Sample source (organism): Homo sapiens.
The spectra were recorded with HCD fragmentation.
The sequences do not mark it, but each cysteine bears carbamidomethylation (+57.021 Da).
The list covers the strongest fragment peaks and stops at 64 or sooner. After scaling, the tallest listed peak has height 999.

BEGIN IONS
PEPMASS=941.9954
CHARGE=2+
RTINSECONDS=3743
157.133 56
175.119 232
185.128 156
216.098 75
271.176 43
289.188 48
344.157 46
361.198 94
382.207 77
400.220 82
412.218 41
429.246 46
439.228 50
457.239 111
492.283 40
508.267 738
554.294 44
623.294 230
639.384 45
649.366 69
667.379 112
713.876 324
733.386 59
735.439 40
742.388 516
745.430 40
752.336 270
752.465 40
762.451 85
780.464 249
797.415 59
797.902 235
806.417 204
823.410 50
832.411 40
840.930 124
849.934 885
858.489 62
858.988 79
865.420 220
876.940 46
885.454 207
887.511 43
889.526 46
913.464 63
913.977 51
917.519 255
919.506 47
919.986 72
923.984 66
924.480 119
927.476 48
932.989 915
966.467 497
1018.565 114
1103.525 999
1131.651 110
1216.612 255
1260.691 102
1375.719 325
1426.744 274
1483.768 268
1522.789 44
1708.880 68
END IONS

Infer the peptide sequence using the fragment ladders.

The neutral mass is 1881.976 Da for the 2+ precursor at m/z 941.9954.

y ions, from the C-terminus, starting at water plus a proton (19.018):
y1 175.119: +156.101 = R
y2 361.198: +186.079 = W
y3 508.267: +147.069 = F
y4 623.294: +115.027 = D
y5 752.336: +129.042 = E
y6 865.420: +113.084 = L/I
y7 966.467: +101.047 = T
y8 1103.525: +137.058 = H
y9 1216.612: +113.087 = L/I
y11 1426.744: +210.132 = possibly L/I + P (order not shown)
y12 1483.768: +57.024 = G
Step from the final y ion to the whole peptide (MH+): 399.22 = a gap of unknown composition

Reading from the N-terminal end, the b series starts at a proton (1.007):
b2 185.128: +184.121 = possibly A + L/I (order not shown)
b4 400.220: +215.092 = possibly N + T, or Q + S (order not shown)
b5 457.239: +57.019 = G
b6 554.294: +97.055 = P
b7 667.379: +113.085 = L/I
b8 780.464: +113.085 = L/I
b9 917.519: +137.055 = H
b10 1018.565: +101.046 = T
b11 1131.651: +113.086 = L/I
b12 1260.691: +129.040 = E
b13 1375.719: +115.028 = D
b14 1522.789: +147.070 = F
b15 1708.880: +186.091 = W
(MH+ - H2O) less the final b ion: 156.09 = R

Partial sequence: [184.121][215.092]GPLLHTLEDFWR. Each L may be isoleucine.

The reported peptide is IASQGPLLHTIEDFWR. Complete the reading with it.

184.121: IA, 184.121 by calculation
215.092: SQ, 215.091 by calculation
Whole peptide: calculated 1881.974 Da, measured 1881.976.

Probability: 0.99
Labelled peaks: y(1) at 175.119, y(2) at 361.198, y(3) at 508.267, y(4) at 623.294, y(5) at 752.336, y(6) at 865.420, y(7) at 966.467, y(8) at 1103.525, y(9) at 1216.612, y(11) at 1426.744, y(11)^2 at 713.876, y(12) at 1483.768, y(12)^2 at 742.388, y(13)^2 at 806.417, y(14)^2 at 849.934, y(15)^2 at 885.454, b(2) at 185.128, b(4) at 400.220, b(5) at 457.239, b(6) at 554.294, b(7) at 667.379, b(8) at 780.464, b(9) at 917.519, b(10) at 1018.565, b(11) at 1131.651, b(12) at 1260.691, b(13) at 1375.719, b(14) at 1522.789, b(15) at 1708.880, y(12)-H2O^2 at 733.386, y(13)-H2O^2 at 797.415, y(13)-NH3^2 at 797.902, y(14)-H2O^2 at 840.930, y(15)-NH3^2 at 876.940, b(4)-H2O at 382.207, b(5)-H2O at 439.228, b(7)-H2O at 649.366, b(8)-H2O at 762.451, a(2) at 157.133, a(5) at 429.246, a(7) at 639.384, a(8) at 752.465, a(9) at 889.526, prec-H2O^2 at 932.989, SQ internal at 216.098, ASQG internal at 344.157